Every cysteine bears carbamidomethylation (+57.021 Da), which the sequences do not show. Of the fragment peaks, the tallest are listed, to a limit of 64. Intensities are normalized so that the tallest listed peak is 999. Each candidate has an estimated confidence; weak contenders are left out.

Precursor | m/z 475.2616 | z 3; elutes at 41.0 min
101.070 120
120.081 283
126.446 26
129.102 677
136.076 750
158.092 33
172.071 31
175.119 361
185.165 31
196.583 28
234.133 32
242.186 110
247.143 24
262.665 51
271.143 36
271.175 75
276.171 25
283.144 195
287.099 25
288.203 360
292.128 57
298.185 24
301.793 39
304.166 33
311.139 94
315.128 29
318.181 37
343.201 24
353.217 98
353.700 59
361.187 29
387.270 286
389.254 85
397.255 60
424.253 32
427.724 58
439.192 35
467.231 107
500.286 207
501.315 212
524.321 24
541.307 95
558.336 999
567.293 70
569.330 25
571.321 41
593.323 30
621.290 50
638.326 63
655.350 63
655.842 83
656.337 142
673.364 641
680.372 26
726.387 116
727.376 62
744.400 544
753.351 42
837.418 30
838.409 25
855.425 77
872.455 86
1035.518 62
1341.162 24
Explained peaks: y5 at 558.336, Y immonium at 136.076, y6 at 673.364, y7 at 744.400, y1 at 175.119, y2 at 288.203, y3 at 387.270, F immonium at 120.081, y4 at 501.315, int. FY-CO at 283.144, y6-NH3 at 656.337, Q immonium at 101.070, y7-H2O at 726.387, b2 at 242.186, y5-NH3 at 541.307, int. FY at 311.139, y8 at 872.455, b3 at 389.254, y11++ at 655.842, y8-NH3 at 855.425, y2-NH3 at 271.175, int. KFYQ at 567.293, y6-H2O at 655.350, y7-NH3 at 727.376, y9 at 1035.518, y8-H2O++ at 427.724, int. YQ at 292.128, y1-NH3 at 158.092, int. GN at 172.071, int. QAD at 315.128, b5 at 680.372, int. DGN at 287.099, int. KF at 276.171
ID: IKFYQADGNVLR (prob. 0.99)
Mass error: +0.7 ppm | Share of listed intensity explained: 75% | Bonds covered: 11 of 11 | Protein match: Fruit body lectin homologue (tap1, Q50IV4) | Observed mass: 1422.763 Da | Order not shown by the fragments: none

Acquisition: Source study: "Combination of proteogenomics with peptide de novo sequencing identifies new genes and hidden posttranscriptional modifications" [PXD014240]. Species of origin: Sordaria macrospora. Conditions of this sample: strain: R19027 (wild type); genotype: wild type; genome: PRJNA391581; material: mycelium; time: 7 days; medium: BMM liquid medium; method: trypsin digestion, pH 8. Protease used: trypsin.